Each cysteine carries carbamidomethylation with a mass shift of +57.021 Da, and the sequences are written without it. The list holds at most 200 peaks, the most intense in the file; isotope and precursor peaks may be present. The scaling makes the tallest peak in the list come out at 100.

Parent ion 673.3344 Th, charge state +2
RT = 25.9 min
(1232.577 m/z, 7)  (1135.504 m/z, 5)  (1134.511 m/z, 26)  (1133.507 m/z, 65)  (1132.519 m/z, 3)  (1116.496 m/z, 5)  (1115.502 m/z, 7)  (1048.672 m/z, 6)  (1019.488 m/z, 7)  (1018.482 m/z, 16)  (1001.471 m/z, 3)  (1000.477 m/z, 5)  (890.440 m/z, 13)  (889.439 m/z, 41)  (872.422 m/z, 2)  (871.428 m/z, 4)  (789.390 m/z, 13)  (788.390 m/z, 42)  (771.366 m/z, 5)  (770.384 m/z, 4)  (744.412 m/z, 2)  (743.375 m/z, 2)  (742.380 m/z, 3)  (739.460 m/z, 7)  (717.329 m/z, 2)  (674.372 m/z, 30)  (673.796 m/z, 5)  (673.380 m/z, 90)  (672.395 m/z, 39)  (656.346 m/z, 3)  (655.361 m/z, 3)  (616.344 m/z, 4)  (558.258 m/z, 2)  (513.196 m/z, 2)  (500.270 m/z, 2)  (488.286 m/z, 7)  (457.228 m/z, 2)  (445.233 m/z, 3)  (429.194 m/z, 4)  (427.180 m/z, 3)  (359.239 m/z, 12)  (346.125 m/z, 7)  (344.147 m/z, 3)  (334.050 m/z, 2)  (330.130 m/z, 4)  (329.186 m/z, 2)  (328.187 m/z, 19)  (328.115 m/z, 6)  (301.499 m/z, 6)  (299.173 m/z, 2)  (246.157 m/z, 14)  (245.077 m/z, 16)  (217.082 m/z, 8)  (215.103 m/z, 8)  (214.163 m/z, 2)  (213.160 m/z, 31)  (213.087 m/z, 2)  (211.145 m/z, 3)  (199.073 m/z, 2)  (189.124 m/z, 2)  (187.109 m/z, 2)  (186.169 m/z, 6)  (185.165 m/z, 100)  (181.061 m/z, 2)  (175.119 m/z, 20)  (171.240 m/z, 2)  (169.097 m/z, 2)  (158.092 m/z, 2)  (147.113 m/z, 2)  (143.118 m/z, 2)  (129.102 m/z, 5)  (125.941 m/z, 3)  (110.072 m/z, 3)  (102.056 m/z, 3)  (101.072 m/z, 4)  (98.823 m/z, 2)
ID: LVDETNGEELAR
Confidence: 99%
Alternatives: -
Modified residues: none; Calculated monoisotopic mass: 1344.6521 Da; Error: +1.6 ppm; Bonds covered: 9 of 11; Observed mass: 1344.654 Da
Assignments: immonium E at 102.06, y1-NH3 at 158.09, y1 at 175.12, a2 at 185.17, a2 isotope at 186.17, VD-CO internal at 187.11, b2 at 213.16, b2 isotope at 214.16, VD internal at 215.10, DE-CO internal at 217.08, DE internal at 245.08, y2 at 246.16, DET-H2O internal at 328.12, b3 at 328.19, VDE internal at 344.15, DET internal at 346.13, y3 at 359.24, b4 at 457.23, y4 at 488.29, y7-H2O at 770.38, y7-NH3 at 771.37, y7 at 788.39, y7 isotope at 789.39, y8-H2O at 871.43, y8 at 889.44, y8 isotope at 890.44, y9-H2O at 1000.48, y9 at 1018.48, y9 isotope at 1019.49, y10-H2O at 1115.50, y10-H2O isotope at 1116.50, y10 at 1133.51, y10 isotope at 1134.51, y11 at 1232.58

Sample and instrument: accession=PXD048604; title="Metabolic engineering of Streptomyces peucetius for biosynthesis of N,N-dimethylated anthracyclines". The sample originates from Streptomyces peucetius subsp. caesius. Peptides were generated by digestion with trypsin. Instrument used: Q Exactive HF. Fragmentation used: HCD.